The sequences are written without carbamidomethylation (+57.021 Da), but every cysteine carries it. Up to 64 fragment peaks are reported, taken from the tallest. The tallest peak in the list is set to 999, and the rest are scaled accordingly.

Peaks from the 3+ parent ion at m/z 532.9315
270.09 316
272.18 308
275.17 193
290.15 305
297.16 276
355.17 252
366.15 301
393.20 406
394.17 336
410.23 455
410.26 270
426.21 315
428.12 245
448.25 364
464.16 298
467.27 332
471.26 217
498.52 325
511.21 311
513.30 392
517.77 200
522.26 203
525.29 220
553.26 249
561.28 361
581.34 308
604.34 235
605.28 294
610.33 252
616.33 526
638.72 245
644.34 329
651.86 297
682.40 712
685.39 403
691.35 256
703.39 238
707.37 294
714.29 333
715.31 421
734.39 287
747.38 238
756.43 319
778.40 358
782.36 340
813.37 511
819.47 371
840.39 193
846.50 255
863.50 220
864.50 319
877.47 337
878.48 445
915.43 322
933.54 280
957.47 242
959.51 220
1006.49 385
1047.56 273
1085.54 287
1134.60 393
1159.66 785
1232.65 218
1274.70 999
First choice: MYAPAWVAPEALQK with a sodium ion in place of a proton (+21.982 Da); the site is not settled (40%)
What each peak is: 616.33 is y11²⁺, 1134.60 is y10, 778.40 is y7, 877.47 is y8, 366.15 is b3, 651.86 is y12²⁺, 707.37 is y6, 275.17 is y2

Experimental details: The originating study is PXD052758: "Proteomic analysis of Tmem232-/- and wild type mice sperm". The sample under study is from Mus musculus. Conditions of this sample: material: sperm from caudal epididymis; time: 8 weeks old; multiplexed genotypes: Tmem232 knockout and wild type. Proteins were cut into peptides with trypsin. Mass spectrometer used: timsTOF Pro. Note that fragments of known charge are reported as if singly charged.